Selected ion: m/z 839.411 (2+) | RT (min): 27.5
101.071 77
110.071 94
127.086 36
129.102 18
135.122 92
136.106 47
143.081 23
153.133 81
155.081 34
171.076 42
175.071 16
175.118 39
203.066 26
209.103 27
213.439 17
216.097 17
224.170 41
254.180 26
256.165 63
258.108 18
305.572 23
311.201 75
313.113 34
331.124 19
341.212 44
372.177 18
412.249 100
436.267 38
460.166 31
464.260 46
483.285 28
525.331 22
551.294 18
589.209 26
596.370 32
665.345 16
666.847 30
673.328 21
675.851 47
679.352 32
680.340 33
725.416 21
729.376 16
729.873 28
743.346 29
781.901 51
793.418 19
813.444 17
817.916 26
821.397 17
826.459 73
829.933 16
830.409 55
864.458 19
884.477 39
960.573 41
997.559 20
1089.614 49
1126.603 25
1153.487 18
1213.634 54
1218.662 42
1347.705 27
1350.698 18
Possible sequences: {"DSQEEEK[Label:13C(6)]TEALTSAK[Label:13C(6)]": 0.99}
Molecular formula: C55[13C]12H112N18O31; Calculated monoisotopic mass: 1676.8143 Da; Matched intensity: 52%; Precursor neutral mass: 1676.807 Da; Residues the ladder does not order: none
Peak annotations: 153.13 [y1] | 224.17 [y2] | 311.20 [y3] | 412.25 [y4] | 525.33 [y5] | 596.37 [y6] | 725.42 [y7] | 826.46 [y8] | 960.57 [y9] | 1089.61 [y10] | 1218.66 [y11] | 1347.71 [y12] | 781.90 [y14 2+] | 203.07 [b2] | 331.12 [b3] | 460.17 [b4] | 589.21 [b5] | 1153.49 [b10] | 135.12 [y1-H2O] | 136.11 [y1-NH3] | 665.35 [y12-H2O 2+] | 729.38 [y13-H2O 2+] | 729.87 [y13-NH3 2+] | 313.11 [b3-H2O] | 175.07 [a2] | 830.41 [p-H2O 2+] | 216.10 [internal SQ] | 258.11 [internal QE] | 101.07 [imm Q]

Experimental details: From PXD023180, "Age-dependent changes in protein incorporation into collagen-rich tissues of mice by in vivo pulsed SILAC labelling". The origin of the sample is Mus musculus. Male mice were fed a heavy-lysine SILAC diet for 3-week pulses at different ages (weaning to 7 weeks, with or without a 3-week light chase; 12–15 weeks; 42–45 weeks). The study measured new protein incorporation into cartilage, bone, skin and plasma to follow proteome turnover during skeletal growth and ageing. The sample: treatment: pulsed SILAC heavy lysine diet. Enzymatic digestion was performed using trypsin. Precursors were fragmented using HCD.